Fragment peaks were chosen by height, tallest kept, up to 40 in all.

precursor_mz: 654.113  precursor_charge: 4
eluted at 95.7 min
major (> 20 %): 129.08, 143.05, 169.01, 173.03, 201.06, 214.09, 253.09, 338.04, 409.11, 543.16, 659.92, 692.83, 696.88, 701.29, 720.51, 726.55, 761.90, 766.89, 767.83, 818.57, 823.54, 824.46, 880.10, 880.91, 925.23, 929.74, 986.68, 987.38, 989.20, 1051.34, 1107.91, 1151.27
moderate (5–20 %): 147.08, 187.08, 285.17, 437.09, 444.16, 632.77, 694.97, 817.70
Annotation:
ion	m/z
y1 +K	147.08
y11++	659.92
y13++ +DV	766.89
y14++ +L	823.54
y15++ +L	880.10
y16++ +V	929.74
y17++ +N	986.68
y18++ +E	1051.34
y18+++	701.29
y19++ +L	1107.91
y20++ +S	1151.27
b2 +AA	143.05
b3 +A	214.09
y1-H2O	129.08
a4	285.17
y20+++ or b15-H2O++	767.83
Candidates, best first:
- AAAVSLENVLLDVKELQRGMDLTK | 99%
PTMs: none | Formula: C113H197N31O37S | Calculated mass: 2612.4207 Da | Intensity explained: 53% | Backbone bonds with an ion: 12 of 23 | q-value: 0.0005 | Taxon: Mus musculus | Measured neutral mass: 2612.423 Da | Residues the ladder does not order: D12-V13, K14-T23

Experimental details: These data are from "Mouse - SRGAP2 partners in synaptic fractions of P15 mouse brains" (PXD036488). The sample was prepared from Mus musculus. Proteins were cut into peptides with trypsin. The measurements used Orbitrap Fusion as the mass spectrometer and HCD for fragmentation. Low-resolution MS/MS; allow 0.5 m/z on fragment masses.